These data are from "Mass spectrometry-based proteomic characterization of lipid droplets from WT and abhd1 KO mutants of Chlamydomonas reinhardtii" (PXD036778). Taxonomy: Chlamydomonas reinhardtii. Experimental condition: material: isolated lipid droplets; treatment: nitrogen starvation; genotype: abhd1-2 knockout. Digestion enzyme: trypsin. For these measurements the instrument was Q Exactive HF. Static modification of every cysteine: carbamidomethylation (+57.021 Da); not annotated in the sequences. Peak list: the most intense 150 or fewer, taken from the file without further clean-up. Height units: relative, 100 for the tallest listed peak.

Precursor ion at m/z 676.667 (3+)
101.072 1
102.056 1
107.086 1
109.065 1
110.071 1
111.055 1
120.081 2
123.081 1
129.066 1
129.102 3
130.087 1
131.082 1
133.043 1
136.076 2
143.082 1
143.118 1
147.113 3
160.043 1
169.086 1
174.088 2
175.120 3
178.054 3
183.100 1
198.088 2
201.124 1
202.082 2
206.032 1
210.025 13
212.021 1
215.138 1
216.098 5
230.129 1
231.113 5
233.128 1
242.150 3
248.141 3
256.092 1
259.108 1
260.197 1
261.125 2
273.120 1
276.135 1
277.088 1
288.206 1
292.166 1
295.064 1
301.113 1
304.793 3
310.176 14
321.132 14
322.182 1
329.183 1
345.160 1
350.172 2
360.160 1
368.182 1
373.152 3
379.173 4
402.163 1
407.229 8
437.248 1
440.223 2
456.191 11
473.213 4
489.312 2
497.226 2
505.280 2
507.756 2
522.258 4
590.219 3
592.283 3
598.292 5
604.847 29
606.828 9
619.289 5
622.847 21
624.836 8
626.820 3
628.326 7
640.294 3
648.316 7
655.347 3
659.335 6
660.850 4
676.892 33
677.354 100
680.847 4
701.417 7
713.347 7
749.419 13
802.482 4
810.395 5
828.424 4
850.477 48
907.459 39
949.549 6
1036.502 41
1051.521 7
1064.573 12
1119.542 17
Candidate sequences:
1. QFNTIAGLM[Oxidation]EGTARPDYK - 90%
PTMs: oxidation on M9; Theoretical neutral mass: 2026.9782 Da; Intensity explained: 25%; Measured neutral mass: 2026.979 Da
Fragment annotation: y9+ 1036.502 | y8+ 907.459 | y10-CH4SO+ 1119.542 | y2+ 310.176 | b8-NH3+ 828.424 | b4-H2O+ 473.213 | y4+ 522.258 | y1+ 147.113 | y1-H2O+ 129.102 | a2+ 248.141 | int. IAG 242.150 | y11-NH3++ 640.294 | b3-NH3+ 373.152 | y10++ 592.283 | int. ARPD 440.223 | immonium Y 136.076 | immonium F 120.081 | b2-NH3+ 259.108 | y1-NH3+ 130.087 | y2-H2O+ 292.166 | int. NTI 329.183 | b2+ 276.135 | a1+ 101.072 | immonium E 102.056